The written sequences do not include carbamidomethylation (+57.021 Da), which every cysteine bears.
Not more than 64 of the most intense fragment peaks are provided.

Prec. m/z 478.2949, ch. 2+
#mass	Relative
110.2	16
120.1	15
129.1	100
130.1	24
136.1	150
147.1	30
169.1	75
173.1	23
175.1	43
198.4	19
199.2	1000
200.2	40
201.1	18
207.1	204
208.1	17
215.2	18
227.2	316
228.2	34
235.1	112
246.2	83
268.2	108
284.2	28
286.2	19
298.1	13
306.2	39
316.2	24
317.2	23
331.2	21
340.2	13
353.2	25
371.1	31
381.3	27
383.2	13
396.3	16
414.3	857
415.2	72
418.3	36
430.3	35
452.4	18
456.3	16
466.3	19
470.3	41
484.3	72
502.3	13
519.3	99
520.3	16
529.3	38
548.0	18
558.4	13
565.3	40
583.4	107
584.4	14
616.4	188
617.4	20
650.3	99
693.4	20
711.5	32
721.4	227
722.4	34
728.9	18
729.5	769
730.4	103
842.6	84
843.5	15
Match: IILSDPAVK
Probability correct: 0.99
Bond coverage: 7 of 8 | From protein: Succinate--CoA ligase [ADP-forming] subunit beta (sucC, A0A147IW44) | Residues: 314-322 | Precursor neutral mass: 954.575 Da
Ions assigned:
129.1 y1-H2O
147.1 y1
199.2 a2
227.2 b2
246.2 y2
414.3 y4
415.2 y4+i
529.3 y5
616.4 y6
617.4 y6+i
711.5 y7-H2O
729.5 y7
730.4 y7+i
842.6 y8
843.5 y8+i

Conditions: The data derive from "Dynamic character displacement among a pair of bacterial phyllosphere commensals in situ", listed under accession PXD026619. Species listed for the study: Rhizobium sp. Leaf68 and Sphingomonas sp. Leaf257. Cell pellets lysed in urea with sonication, reduced, alkylated, trypsin digested, C18 desalted; analysed by nanoUPLC on Orbitrap Fusion Tribrid, 3% ACN/0.1% FA resolubilization. The peptides result from digestion with trypsin. Instrument and fragmentation method: Orbitrap Fusion, HCD. Fragment tolerance: 0.5 m/z.